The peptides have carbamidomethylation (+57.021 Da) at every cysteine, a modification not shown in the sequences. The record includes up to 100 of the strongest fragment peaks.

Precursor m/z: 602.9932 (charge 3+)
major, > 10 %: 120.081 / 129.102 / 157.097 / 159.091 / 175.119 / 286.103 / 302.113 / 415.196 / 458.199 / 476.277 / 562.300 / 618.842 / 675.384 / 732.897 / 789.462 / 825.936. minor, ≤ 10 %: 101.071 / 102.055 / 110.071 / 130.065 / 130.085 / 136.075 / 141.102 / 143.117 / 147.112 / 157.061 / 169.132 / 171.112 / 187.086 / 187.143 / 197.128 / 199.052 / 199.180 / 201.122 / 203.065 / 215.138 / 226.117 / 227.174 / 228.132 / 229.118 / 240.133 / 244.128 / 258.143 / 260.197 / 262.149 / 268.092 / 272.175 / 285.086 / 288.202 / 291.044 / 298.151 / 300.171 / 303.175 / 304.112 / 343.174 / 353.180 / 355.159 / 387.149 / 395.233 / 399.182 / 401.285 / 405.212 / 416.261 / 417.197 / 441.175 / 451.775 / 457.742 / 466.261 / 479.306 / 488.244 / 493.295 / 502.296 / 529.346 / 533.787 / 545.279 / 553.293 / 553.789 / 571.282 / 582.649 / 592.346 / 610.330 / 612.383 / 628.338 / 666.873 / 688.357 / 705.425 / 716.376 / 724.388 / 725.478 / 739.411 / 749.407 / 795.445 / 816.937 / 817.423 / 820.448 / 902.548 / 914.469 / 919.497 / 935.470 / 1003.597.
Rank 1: (carb)-IWDILGDRPSLVHSR (confident)
Mods: carbamylation on the N-terminus
Molecular formula: C80H127N25O23
Theoretical neutral mass: 1805.9537 Da
Error: +2.3 ppm
Explained intensity: 69%
Cleavages seen: 10 of 14
Source protein: Periodic tryptophan protein 1 homolog (PWP1, Q13610)
Protein positions: 412-426
Taxon: Homo sapiens
Observed mass: 1805.958 Da
Stretches of unproven order: P9-H13
Peak identities: imm H at 110.07; a1+ at 129.10; internal LG-CO at 143.12; b1+ at 157.10; imm W at 159.09; internal LG at 171.11; y1+ at 175.12; internal IL-CO at 199.18; internal SL at 201.12; internal IL at 227.17; internal DI at 229.12; y2+ at 262.15; internal WD at 302.11; b2+ at 343.17; internal WDI at 415.20; b3+ at 458.20; y8++ at 476.28; y9++ at 533.79; y10-H2O++ at 553.29; y10-NH3++ at 553.79; y10++ at 562.30; b4+ at 571.28; y11-NH3++ at 610.33; y11++ at 618.84; y12-NH3++ at 666.87; y12++ at 675.38; y13-NH3++ at 724.39; y13++ at 732.90; y7+ at 795.45; y14-NH3++ at 817.42; y14++ at 825.94

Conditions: Organism of origin: Homo sapiens. Experimental condition: material: cell line; strain: 59M. The peptides come from proteins digested with trypsin. Ion dissociation was performed by HCD.